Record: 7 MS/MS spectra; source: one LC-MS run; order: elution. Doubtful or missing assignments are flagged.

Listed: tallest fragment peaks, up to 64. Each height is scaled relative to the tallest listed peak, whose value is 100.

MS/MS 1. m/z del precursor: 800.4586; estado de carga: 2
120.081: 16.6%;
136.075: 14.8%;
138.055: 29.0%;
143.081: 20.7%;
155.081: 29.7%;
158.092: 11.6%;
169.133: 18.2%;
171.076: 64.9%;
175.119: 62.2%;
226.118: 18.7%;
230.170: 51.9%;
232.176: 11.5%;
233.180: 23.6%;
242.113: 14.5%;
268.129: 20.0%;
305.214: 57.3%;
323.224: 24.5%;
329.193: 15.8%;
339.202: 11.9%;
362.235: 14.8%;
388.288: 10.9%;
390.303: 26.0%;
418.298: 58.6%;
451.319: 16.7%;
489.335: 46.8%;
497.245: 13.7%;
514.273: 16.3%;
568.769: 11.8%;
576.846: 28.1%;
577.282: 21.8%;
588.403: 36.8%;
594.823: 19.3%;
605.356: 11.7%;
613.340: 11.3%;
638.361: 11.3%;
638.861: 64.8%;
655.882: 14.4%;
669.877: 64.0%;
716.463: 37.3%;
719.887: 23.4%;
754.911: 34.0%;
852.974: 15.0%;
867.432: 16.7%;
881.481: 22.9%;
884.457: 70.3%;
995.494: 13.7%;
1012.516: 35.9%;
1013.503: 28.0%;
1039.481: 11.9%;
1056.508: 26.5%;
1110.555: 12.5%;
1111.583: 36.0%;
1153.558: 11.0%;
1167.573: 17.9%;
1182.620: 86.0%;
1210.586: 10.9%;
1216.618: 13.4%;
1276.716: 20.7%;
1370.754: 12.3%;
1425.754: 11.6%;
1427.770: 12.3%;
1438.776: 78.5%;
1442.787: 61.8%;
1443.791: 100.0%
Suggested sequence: [+304.2071]-IAVQP[+15.9949]GTVGPQGR
Est. probability: 0.70
Peak labels:
| m/z | ion |
|---|---|
| 175.12 | y1 |
| 514.27 | y5 |
| 613.34 | y6 |
| 884.46 | y9 |
| 1012.52 | y10 |
| 1111.58 | y11 |
| 1182.62 | y12 |
| 418.30 | b1 |
| 489.34 | b2 |
| 588.40 | b3 |
| 716.46 | b4 |
| 158.09 | y1-NH3 |
| 497.25 | y5-NH3 |
| 867.43 | y9-NH3 |
| 995.49 | y10-NH3 |
| 390.30 | a1 |
| 305.21 | tag ion |

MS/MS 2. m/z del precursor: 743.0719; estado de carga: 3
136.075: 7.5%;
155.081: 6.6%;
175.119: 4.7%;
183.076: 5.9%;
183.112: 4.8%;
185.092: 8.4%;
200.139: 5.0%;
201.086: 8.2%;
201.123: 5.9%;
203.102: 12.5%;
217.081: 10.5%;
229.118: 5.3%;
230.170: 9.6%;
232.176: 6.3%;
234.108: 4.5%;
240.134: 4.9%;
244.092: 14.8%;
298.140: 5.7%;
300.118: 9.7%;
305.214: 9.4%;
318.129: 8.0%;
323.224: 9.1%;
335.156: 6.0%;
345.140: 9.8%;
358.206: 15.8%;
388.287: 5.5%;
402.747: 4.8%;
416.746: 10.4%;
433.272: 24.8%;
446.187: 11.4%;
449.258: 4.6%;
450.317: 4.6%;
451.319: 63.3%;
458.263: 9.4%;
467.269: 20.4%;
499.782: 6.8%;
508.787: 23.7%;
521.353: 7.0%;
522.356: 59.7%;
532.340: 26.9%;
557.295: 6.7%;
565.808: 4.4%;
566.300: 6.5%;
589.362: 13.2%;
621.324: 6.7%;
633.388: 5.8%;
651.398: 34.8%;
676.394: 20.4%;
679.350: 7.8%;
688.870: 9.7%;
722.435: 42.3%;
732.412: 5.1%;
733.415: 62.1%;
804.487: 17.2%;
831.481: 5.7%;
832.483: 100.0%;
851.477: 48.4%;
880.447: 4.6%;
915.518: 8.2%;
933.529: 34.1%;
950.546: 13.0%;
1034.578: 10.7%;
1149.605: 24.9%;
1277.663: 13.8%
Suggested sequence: [+304.2071]-QVGSGVTTDQVQ[+0.9840]AEAK[+304.2071]
Est. probability: 0.99
Peak labels:
| m/z | ion |
|---|---|
| 451.32 | y1 |
| 522.36 | y2 |
| 651.40 | y3 |
| 722.44 | y4 |
| 851.48 | y5 |
| 950.55 | y6 |
| 433.27 | b1 |
| 532.34 | b2 |
| 589.36 | b3 |
| 676.39 | b4 |
| 733.42 | b5 |
| 832.48 | b6 |
| 933.53 | b7 |
| 1034.58 | b8 |
| 1149.61 | b9 |
| 1277.66 | b10 |
| 633.39 | y3-H2O |
| 915.52 | b7-H2O |
| 804.49 | a6 |
| 183.11 | internal VT-H2O |
| 185.09 | internal TT-H2O |
| 201.09 | internal Q[+0.9840]A |
| 201.12 | internal VT |
| 203.10 | internal TT |
| 217.08 | internal TD |
| 229.12 | internal VQ[+0.9840] |
| 244.09 | internal DQ |
| 300.12 | internal TTD-H2O |
| 318.13 | internal TTD |
| 345.14 | internal TDQ |
| 446.19 | internal TTDQ |
| 305.21 | tag ion |

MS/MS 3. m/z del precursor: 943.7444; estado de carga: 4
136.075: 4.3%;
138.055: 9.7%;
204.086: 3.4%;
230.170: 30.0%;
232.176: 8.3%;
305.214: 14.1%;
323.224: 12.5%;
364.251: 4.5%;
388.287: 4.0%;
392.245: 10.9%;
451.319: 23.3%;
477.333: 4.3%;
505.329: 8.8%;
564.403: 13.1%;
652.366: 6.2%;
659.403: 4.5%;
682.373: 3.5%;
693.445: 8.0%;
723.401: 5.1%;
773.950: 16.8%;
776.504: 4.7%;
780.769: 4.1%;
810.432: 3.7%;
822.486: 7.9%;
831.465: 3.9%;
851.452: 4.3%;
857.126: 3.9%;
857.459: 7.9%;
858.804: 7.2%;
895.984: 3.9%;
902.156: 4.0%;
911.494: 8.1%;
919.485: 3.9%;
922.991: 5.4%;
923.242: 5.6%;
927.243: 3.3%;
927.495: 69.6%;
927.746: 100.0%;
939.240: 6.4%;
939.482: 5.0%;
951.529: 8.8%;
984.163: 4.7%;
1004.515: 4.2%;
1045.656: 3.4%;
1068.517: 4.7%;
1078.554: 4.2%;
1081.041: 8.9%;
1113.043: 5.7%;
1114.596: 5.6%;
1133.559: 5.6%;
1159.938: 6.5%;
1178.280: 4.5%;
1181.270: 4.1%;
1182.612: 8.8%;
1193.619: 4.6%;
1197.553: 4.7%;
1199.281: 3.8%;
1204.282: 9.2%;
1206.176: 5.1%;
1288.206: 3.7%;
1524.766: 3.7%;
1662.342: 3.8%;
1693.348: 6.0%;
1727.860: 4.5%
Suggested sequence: [+304.2071]-SLM[+15.9949]ASEEEYSTK[+304.2071]EDK[+304.2071]YEEEIK[+304.2071] selected as M+1
Est. probability: 0.99
Peak labels:
| m/z | ion |
|---|---|
| 451.32 | y1 |
| 564.40 | y2 |
| 693.45 | y3 |
| 822.49 | y4 |
| 951.53 | y5 |
| 1114.60 | y6 |
| 773.95 | y7^2 |
| 831.47 | y8^2 |
| 895.98 | y9^2 |
| 1206.18 | y12^2 |
| 858.80 | y13^3 |
| 392.25 | b1 |
| 505.33 | b2 |
| 652.37 | b3 |
| 723.40 | b4 |
| 810.43 | b5 |
| 939.48 | b6 |
| 1068.52 | b7 |
| 1197.55 | b8 |
| 1113.04 | b14^2 |
| 659.40 | b4-CH4SO |
| 1004.52 | b7-CH4SO |
| 1133.56 | b8-CH4SO |
| 364.25 | a1 |
| 477.33 | a2 |
| 927.50 | precursor-CH4SO^4 |
| 939.24 | precursor-NH3^4 |
| 136.08 | Y immonium |
| 305.21 | tag ion |
| 927.75 | precursor-CH4SO^4 isotope |

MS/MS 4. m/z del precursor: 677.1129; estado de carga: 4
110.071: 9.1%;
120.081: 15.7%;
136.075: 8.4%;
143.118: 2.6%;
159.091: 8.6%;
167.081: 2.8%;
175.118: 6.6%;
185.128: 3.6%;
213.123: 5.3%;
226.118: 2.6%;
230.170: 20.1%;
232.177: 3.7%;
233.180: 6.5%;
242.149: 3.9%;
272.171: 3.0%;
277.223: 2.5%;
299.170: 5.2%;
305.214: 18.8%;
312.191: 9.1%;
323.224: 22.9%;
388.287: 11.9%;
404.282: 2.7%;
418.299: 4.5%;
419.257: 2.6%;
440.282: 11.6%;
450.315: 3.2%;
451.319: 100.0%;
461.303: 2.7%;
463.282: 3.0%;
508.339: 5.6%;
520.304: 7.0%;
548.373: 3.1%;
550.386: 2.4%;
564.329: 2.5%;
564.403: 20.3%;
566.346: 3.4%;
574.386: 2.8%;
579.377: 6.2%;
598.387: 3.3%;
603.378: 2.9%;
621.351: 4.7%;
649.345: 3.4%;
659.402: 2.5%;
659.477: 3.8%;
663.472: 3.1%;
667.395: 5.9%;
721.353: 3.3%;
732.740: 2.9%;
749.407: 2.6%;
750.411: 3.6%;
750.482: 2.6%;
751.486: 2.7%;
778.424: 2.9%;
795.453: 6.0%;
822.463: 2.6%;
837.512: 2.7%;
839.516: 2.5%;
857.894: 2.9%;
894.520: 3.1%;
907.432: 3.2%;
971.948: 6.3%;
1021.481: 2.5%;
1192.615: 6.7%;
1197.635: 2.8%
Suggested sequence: [+304.2071]-NTEQEEGGEAVHEVEVVIK[+304.2071] selected as M+1
Est. probability: 0.99
Peak labels:
| m/z | ion |
|---|---|
| 451.32 | y1 |
| 564.40 | y2 |
| 663.47 | y3 |
| 419.26 | b1 |
| 520.30 | b2 |
| 649.35 | b3 |
| 857.89 | b13^2 |
| 907.43 | b14^2 |
| 971.95 | b15^2 |
| 1021.48 | b16^2 |
| 621.35 | a3 |
| 110.07 | H immonium |
| 305.21 | tag ion |

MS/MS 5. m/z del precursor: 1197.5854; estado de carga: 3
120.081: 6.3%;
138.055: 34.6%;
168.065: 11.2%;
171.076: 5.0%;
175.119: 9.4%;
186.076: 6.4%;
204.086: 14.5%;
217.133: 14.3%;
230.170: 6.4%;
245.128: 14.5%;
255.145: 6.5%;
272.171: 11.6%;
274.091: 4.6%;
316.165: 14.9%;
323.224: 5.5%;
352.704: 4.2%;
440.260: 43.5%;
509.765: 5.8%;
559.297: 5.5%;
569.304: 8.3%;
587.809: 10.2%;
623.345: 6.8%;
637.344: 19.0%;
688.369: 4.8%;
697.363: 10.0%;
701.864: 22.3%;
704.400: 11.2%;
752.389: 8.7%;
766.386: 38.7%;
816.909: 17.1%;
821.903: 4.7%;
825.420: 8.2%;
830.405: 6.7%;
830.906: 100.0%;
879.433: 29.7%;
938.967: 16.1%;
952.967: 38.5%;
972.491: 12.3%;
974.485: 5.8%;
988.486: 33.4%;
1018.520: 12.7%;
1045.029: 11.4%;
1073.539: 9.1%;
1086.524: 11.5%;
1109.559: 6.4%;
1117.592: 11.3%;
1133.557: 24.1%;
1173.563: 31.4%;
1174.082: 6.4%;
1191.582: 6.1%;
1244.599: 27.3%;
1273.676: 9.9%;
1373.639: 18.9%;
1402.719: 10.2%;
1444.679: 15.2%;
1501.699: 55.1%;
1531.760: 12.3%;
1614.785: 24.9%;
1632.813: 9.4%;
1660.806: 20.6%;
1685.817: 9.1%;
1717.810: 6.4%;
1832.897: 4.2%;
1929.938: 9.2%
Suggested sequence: [+304.2071]-QRDQGEVGVEEEPFALGAEASNFQQEPAPR selected as M+1
Est. probability: 0.98
Peak labels:
| m/z | ion |
|---|---|
| 175.12 | y1 |
| 272.17 | y2 |
| 440.26 | y4 |
| 569.30 | y5 |
| 697.36 | y6 |
| 825.42 | y7 |
| 972.49 | y8 |
| 1086.52 | y9 |
| 1173.56 | y10 |
| 1244.60 | y11 |
| 1373.64 | y12 |
| 1444.68 | y13 |
| 1501.70 | y14 |
| 1614.79 | y15 |
| 1685.82 | y16 |
| 1832.90 | y17 |
| 1929.94 | y18 |
| 704.40 | b3 |
| 352.70 | b3^2 |
| 1018.52 | b6 |
| 509.77 | b6^2 |
| 1117.59 | b7 |
| 559.30 | b7^2 |
| 587.81 | b8^2 |
| 1273.68 | b9 |
| 637.34 | b9^2 |
| 1402.72 | b10 |
| 701.86 | b10^2 |
| 1531.76 | b11 |
| 766.39 | b11^2 |
| 1660.81 | b12 |
| 830.91 | b12^2 |
| 879.43 | b13^2 |
| 952.97 | b14^2 |
| 988.49 | b15^2 |
| 1045.03 | b16^2 |
| 1073.54 | b17^2 |
| 255.15 | y2-NH3 |
| 821.90 | b12-H2O^2 |
| 1632.81 | a12 |
| 1191.58 | precursor-NH3^3 |
| 217.13 | internal PF-CO |
| 245.13 | internal PF |
| 316.17 | internal PFA |
| 120.08 | F immonium |

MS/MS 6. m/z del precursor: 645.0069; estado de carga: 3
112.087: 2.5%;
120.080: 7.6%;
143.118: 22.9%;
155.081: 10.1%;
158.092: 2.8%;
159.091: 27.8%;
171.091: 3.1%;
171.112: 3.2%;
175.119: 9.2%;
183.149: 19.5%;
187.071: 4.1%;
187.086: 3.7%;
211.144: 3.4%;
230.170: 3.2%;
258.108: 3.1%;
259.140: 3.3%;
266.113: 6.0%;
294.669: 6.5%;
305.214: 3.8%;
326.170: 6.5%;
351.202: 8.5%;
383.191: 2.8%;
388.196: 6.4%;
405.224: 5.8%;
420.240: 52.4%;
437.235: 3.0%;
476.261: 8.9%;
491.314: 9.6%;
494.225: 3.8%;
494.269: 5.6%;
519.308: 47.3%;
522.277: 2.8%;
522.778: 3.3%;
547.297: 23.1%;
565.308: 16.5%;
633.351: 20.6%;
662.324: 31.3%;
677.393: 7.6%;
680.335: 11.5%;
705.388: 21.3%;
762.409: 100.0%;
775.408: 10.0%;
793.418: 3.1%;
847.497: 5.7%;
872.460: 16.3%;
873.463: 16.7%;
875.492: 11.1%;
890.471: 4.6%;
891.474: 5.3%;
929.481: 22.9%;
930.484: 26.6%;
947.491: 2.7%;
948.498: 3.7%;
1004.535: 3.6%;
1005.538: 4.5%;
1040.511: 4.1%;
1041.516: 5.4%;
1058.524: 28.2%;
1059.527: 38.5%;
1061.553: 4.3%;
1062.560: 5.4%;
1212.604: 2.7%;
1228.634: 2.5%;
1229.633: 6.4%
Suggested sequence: no reliable match

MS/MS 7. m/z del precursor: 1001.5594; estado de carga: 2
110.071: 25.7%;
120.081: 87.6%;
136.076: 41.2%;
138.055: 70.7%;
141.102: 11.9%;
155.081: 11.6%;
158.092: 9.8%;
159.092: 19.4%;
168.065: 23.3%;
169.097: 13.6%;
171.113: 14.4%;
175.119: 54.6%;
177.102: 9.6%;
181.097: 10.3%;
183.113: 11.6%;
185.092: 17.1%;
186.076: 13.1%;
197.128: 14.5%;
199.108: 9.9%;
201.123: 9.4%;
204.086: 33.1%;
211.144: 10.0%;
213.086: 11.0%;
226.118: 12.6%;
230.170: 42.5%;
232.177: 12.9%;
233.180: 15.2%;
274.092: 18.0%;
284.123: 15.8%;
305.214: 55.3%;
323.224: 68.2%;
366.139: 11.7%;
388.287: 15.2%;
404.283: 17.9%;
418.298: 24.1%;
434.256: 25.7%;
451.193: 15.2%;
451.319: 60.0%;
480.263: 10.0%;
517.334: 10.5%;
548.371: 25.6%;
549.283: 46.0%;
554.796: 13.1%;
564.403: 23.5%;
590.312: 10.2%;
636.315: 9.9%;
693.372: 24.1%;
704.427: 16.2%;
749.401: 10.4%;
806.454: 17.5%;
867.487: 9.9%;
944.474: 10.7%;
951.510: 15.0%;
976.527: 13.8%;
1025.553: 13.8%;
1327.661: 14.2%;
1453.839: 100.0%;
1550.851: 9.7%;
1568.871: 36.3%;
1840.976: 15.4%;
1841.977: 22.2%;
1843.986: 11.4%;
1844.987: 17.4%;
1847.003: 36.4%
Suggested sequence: [+304.2071]-EN[+0.9840]SLYLTAFTVIGIR
Est. probability: 0.70
Peak labels:
| m/z | ion |
|---|---|
| 175.12 | y1 |
| 1453.84 | y13 |
| 1568.87 | y14 |
| 434.26 | b1 |
| 549.28 | b2 |
| 636.32 | b3 |
| 749.40 | b4 |
| 1025.55 | b6 |
| 158.09 | y1-NH3 |
| 1550.85 | y14-H2O |
| 1327.66 | b9-NH3 |
| 120.08 | F immonium |
| 136.08 | Y immonium |
| 305.21 | tag ion |

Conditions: Species sampled: Homo sapiens. Peptides were produced with trypsin as the protease. Spectra were recorded on Orbitrap Exploris 480 using HCD fragmentation.